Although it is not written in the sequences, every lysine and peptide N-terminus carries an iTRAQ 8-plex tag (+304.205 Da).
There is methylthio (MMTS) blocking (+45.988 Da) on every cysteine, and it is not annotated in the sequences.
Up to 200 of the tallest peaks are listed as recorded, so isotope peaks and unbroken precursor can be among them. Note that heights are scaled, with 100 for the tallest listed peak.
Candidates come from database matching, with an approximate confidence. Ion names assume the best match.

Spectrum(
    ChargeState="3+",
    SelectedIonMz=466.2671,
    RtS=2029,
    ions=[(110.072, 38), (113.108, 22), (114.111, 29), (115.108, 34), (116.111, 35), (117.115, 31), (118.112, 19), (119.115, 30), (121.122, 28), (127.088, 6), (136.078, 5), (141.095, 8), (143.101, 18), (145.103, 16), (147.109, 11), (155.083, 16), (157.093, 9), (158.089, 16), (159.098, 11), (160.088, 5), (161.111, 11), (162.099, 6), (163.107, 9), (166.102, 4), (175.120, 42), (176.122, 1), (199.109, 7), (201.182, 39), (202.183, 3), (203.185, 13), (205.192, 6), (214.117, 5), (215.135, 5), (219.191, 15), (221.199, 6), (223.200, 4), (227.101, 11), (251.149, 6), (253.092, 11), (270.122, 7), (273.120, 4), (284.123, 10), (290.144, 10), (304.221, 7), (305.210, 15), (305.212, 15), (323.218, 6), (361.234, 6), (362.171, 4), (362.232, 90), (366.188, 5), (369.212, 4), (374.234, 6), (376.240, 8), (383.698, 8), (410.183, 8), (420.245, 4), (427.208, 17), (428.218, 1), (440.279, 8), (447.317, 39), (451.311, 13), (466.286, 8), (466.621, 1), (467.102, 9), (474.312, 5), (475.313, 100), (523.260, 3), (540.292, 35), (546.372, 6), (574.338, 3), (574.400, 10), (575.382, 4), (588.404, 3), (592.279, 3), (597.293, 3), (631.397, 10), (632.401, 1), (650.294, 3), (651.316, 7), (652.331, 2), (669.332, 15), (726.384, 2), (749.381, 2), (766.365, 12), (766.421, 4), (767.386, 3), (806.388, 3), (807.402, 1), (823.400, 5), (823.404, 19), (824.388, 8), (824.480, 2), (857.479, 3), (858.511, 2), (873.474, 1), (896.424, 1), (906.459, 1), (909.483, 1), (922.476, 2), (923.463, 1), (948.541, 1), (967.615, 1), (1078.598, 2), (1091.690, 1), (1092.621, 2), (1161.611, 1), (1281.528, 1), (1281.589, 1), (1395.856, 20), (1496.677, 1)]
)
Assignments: y1 +R = 175.120; y2 +D = 290.144; y3 +H = 427.208; y4 +L = 540.292; y5 +E = 669.332; y6^2 +P = 383.698; y7 +G = 823.404; y8 +V = 922.476; b1 +G = 362.232; b2 +L = 475.313; b4 +VG = 631.397; y2-NH3 = 273.120; y3-NH3 = 410.183; y4-NH3 = 523.260; y5-H2O = 651.316; y7-NH3 = 806.388; a2 = 447.317; internal-GP-CO = 127.088; internal-GP = 155.083; internal-PE-CO = 199.109; internal-PE = 227.101; internal-LH = 251.149; internal-HD = 253.092; internal-GPE = 284.123; imm(H) = 110.072; tag ion = 305.212; tag reporter = 113.108; tag reporter = 114.111; tag reporter = 115.108; tag reporter = 116.111; tag reporter = 117.115; tag reporter = 118.112; tag reporter = 119.115; tag reporter = 121.122; y1 13C = 176.122; b4 13C = 632.401
First choice: GLVGPELHDR
Match confidence: 99%
Competing matches: n/a
Modified residues: only the fixed ones | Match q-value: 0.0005 | Source protein: Plectin (PLEC, Q15149) | Order taken from the database: none

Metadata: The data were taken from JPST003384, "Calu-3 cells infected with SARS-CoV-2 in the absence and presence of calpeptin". Sample: Homo sapiens. Experimental condition: strain: Calu-3; material: cells. The proteins underwent trypsin digestion. The instrument in this experiment was TripleTOF 5600.